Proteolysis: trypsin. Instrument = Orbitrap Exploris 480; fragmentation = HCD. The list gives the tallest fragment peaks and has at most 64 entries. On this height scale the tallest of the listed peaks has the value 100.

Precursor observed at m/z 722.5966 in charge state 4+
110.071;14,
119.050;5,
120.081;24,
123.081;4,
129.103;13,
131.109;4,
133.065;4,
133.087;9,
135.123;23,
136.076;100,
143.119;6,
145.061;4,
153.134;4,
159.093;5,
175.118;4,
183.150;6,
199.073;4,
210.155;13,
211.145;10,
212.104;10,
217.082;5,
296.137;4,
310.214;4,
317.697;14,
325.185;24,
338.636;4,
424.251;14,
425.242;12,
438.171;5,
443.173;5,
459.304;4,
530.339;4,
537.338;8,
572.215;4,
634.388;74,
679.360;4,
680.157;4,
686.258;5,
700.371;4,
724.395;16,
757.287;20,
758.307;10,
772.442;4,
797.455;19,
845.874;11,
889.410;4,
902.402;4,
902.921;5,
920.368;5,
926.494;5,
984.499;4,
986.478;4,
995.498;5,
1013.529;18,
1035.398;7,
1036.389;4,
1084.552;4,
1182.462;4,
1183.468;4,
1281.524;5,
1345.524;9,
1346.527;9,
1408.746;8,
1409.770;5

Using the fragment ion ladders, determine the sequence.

Neutral mass 2886.357 Da (precursor m/z 722.5966, 4+).

y fragments, read from the C-terminus, starting with one water and one proton (19.018):
y1 153.134: +134.116 = K(+6.02)
y2 210.155: +57.021 = G
y3 325.185: +115.030 = D
y4 424.251: +99.066 = V
y5 537.338: +113.087 = L/I
y6 634.388: +97.050 = P
y7 797.455: +163.067 = Y
y8 926.494: +129.039 = E
y9 1013.529: +87.035 = S
y10 1084.552: +71.023 = A
y(n) 1408.746: +324.194 = a gap, left open
Difference between MH+ and the last y ion: 1478.62 = a gap, left open

b ladder, read from the N-terminal end, beginning with a proton (1.007):
b(n) 296.137: +295.130 = a gap, left open
b(n) 443.173: +147.036 = M(+15.99)
b(n) 572.215: +129.042 = E
b(n) 686.258: +114.043 = N
b(n) 757.287: +71.029 = A
b(n) 920.368: +163.081 = Y
b(n) 1035.398: +115.030 = D
b(n) 1182.462: +147.064 = F
b(n) 1345.524: +163.062 = Y

b 1345.524 plus y 1408.746 differs from the neutral mass plus two protons by 134.10 = K(+6.02)

Partial sequence: <gap 295.130>M(+15.99)ENAYDFYK(+6.02)<gap 324.194>ASEYPLVDGK(+6.02). Any L could be I.

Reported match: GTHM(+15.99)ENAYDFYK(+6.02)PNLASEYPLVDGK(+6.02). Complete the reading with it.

295.130 = GTH (calculated 295.128)
324.194 = PNL (calculated 324.180)
Whole peptide: calculated 2886.357 Da, measured 2886.357.

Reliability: 99%
Peak assignments: 110.071 (imm. H), 120.081 (imm. F), 135.123 (y1-H2O), 136.076 (imm. Y), 153.134 (y1), 183.150 (internal PL-CO), 199.073 (internal SE-H2O), 210.155 (y2), 211.145 (internal PL), 212.104 (internal PN), 217.082 (internal SE), 296.137 (b3), 310.214 (internal PLV), 317.697 (y6++), 325.185 (y3), 424.251 (y4), 425.242 (internal PLVD), 443.173 (b4), 459.304 (internal K(+6.02)PNL), 537.338 (y5), 572.215 (b5), 634.388 (y6), 686.258 (b6), 757.287 (b7), 797.455 (y7), 845.874 (b14++), 902.402 (b15++), 920.368 (b8), 926.494 (y8), 984.499 (y17++), 1013.529 (y9), 1035.398 (b9), 1084.552 (y10), 1182.462 (b10), 1183.468 (b10 isotope), 1281.524 (b11-CH4SO), 1345.524 (b11), 1346.527 (b11 isotope), 1408.746 (y13)